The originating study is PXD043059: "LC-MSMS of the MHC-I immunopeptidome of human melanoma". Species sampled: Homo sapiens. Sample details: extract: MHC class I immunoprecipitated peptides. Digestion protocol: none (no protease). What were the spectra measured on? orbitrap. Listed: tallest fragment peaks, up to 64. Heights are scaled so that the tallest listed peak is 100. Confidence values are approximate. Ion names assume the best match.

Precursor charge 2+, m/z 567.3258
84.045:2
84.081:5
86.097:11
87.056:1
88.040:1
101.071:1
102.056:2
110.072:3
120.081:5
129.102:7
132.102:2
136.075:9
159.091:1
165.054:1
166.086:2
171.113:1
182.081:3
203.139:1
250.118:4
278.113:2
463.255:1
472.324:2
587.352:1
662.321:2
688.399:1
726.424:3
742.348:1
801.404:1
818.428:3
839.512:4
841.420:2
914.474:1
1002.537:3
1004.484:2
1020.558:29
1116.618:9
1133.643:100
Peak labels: 1133.643 [precursor]; 86.097 [imm. L/I]; 136.075 [imm. Y]; 250.118 [a2]; 839.512 [y7-NH3]; 726.424 [y6-NH3]; 818.428 [b6]; 1002.537 [b8]; 662.321 [b5]; 472.324 [y4]; 278.113 [b2]; 132.102 [y1]; 914.474 [b7-NH3]; 87.056 [a1]; 203.139 [y2]; 88.040 [imm. D]; 801.404 [b6-NH3]; 587.352 [y5]
First choice: NYIRDRLAL, probability 99%
PTMs: none
Bonds covered: 6 of 8
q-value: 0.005
Protein match: Ninein (NIN, Q8N4C6)
Protein positions: 467-475
Organism: Homo sapiens
Precursor neutral mass: 1132.637 Da